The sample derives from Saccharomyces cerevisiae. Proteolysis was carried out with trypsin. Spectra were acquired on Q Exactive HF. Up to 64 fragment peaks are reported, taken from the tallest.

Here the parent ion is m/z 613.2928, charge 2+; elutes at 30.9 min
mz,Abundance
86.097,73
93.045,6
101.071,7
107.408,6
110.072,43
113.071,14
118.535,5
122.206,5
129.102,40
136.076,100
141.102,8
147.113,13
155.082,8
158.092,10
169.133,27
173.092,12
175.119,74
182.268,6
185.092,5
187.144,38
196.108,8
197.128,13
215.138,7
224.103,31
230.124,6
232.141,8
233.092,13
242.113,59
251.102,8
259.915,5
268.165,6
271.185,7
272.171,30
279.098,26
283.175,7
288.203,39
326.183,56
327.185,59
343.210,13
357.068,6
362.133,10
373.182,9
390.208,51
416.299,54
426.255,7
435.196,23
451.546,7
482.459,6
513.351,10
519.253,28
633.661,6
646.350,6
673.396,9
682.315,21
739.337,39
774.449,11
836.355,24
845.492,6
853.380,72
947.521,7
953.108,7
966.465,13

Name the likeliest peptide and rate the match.
* ASTINGYEGTGR, very strong

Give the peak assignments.
136.076 (immonium Y), 175.119 (y1), 86.097 (immonium L/I), 853.380 (y8), 242.113 (b3-H2O), 390.208 (y4), 739.337 (y7), 187.144 (internal TI-CO), 519.253 (y5), 836.355 (y8-NH3), 682.315 (y6), 197.128 (internal TI-H2O), 966.465 (y9), 158.092 (y1-NH3), 373.182 (y4-NH3), 232.141 (y2), 215.138 (internal TI)

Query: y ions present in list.
y1, y2, y4, y5, y6, y7, y8 and y9.

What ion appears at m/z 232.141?
m/z 232.141 is due to y2, that is, the last 2 residues (GR), charge 1+.

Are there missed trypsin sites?
None were missed.